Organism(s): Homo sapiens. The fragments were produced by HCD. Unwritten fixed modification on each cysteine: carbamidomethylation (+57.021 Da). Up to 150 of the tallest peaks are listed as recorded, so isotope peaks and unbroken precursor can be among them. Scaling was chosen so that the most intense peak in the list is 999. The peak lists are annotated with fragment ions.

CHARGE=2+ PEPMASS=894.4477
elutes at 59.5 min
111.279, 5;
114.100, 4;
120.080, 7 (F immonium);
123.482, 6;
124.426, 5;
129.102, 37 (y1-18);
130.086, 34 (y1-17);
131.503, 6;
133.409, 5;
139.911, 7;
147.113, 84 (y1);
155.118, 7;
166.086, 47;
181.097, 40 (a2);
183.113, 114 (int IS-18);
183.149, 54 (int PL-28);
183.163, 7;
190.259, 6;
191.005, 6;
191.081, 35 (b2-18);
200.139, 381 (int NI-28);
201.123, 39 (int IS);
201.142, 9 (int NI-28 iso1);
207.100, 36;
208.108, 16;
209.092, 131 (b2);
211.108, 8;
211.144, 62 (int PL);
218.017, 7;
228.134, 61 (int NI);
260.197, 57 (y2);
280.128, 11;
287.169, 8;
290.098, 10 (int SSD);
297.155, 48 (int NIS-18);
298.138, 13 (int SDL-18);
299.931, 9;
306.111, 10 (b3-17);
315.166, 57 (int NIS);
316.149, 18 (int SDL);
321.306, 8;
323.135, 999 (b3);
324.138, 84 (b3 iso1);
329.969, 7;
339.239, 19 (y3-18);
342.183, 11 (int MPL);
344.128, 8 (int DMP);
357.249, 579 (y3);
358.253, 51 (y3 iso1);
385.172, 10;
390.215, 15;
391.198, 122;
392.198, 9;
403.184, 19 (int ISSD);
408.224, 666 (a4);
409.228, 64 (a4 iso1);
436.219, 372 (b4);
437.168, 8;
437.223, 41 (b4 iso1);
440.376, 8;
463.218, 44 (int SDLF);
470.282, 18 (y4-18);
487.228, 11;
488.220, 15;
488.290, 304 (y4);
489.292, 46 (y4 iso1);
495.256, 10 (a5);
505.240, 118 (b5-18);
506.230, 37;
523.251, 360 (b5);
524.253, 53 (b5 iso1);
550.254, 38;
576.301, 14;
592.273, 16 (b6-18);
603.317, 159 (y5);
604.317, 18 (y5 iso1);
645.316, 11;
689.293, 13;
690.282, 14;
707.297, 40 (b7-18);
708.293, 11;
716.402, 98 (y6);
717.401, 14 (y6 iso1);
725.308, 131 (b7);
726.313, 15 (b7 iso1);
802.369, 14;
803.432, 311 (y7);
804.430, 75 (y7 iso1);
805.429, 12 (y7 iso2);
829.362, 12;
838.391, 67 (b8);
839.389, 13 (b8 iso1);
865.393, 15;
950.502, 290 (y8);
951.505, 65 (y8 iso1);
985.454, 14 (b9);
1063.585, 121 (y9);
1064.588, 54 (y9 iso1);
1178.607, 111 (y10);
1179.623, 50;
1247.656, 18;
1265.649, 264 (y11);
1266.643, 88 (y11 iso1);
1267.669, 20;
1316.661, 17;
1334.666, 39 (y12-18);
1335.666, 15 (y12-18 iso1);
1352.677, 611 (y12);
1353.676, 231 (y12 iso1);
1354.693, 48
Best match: (pyro)-QPNISSDLFSLDMPLK
Estimated confidence: 99%
PTMs: cyclisation to pyroglutamate on the N-terminus | Chemical formula: C80H126N18O26S | Theoretical neutral mass: 1786.8811 Da | Precursor mass error: -0.2 ppm | Share of listed intensity explained: 91% | Cleavages seen: 14 of 15 | Protein match: Transmembrane protein 266 (TMEM266, Q2M3C6) | Protein positions: 353-368 | Taxon: Homo sapiens | Observed mass: 1786.881 Da | Order not fixed by the main ion series: Q1-P2